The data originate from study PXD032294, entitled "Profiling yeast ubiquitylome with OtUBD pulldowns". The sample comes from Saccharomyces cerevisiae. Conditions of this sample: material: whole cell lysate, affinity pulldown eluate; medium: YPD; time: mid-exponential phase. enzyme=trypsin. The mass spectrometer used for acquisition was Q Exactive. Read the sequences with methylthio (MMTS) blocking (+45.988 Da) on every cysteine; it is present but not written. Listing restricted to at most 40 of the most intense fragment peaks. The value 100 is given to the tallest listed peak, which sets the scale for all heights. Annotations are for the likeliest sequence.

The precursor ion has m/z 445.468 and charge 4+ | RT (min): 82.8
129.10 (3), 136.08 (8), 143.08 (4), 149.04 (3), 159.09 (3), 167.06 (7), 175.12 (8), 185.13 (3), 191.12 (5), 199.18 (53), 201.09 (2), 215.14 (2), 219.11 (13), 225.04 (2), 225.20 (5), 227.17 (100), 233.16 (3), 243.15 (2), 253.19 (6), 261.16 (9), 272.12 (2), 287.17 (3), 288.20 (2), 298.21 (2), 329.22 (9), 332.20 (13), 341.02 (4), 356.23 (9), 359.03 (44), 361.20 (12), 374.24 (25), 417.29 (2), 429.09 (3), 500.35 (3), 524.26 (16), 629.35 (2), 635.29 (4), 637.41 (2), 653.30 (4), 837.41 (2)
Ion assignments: y1 +R at 175.12; y2 +W at 361.20; y3 +Y at 524.26; y4 +E at 653.30; b2 +AA at 143.08; b3 +E at 272.12; y4-H2O at 635.29; imm. Y at 136.08; imm. W at 159.09
Candidates, best first:
1. AAEIHKEAEFEYWR	fairly high, 90%
Formula: C82H115N21O24 | Theoretical neutral mass: 1777.8424 Da | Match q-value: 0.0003 | From protein: ULP1-interacting protein 3 (UIP3, P39547) | Taxon: Saccharomyces cerevisiae | Neutral mass: 1777.843 Da | Residues the ladder does not order: I4-F10